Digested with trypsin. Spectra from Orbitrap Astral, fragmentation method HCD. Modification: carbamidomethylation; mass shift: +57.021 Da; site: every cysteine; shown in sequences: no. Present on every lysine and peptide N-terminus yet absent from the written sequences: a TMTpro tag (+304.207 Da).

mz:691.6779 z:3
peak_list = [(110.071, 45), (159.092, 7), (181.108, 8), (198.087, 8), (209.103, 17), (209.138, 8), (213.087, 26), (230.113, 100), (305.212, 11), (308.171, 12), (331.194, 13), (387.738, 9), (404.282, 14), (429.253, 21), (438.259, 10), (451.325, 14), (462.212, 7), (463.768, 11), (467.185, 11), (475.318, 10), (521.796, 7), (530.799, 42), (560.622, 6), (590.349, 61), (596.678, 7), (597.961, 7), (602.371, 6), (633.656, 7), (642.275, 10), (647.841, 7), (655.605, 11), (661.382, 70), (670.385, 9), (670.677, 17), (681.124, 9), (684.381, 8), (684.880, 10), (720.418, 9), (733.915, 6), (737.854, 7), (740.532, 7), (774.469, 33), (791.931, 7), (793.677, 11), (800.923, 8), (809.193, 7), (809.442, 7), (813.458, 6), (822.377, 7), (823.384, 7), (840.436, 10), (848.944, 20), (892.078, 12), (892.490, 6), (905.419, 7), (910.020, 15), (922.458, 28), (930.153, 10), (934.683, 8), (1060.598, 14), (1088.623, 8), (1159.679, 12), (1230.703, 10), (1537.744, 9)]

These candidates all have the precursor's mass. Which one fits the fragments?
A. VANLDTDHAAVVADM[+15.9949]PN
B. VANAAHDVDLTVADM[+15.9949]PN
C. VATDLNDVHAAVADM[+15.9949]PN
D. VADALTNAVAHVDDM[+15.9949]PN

Candidate D, VADALTNAVAHVDDM[+15.9949]PN. b and y ions with a match: 5 for A, 5 for B, 5 for C and 13 for D.

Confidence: 0.99
Peak assignments:
| m/z | ion |
|---|---|
| 230.113 | y2 |
| 404.282 | b1 |
| 475.318 | b2 |
| 590.349 | b3 |
| 661.382 | b4 |
| 774.469 | b5 |
| 1060.598 | b8 |
| 1159.679 | b9 |
| 1230.703 | b10 |
| 684.381 | b11²⁺ |
| 733.915 | b12²⁺ |
| 848.944 | b14²⁺ |
| 922.458 | b15²⁺ |
| 213.087 | y2-NH3 |
| 642.275 | y6-CH4SO |
| 840.436 | b14-NH3²⁺ |
| 181.108 | AH-CO internal |
| 209.103 | AH internal |
| 308.171 | VAH internal |
| 467.185 | HVDD internal |
| 110.071 | imm. H |
| 305.212 | intact tag |
| 684.880 | b11²⁺ 13C |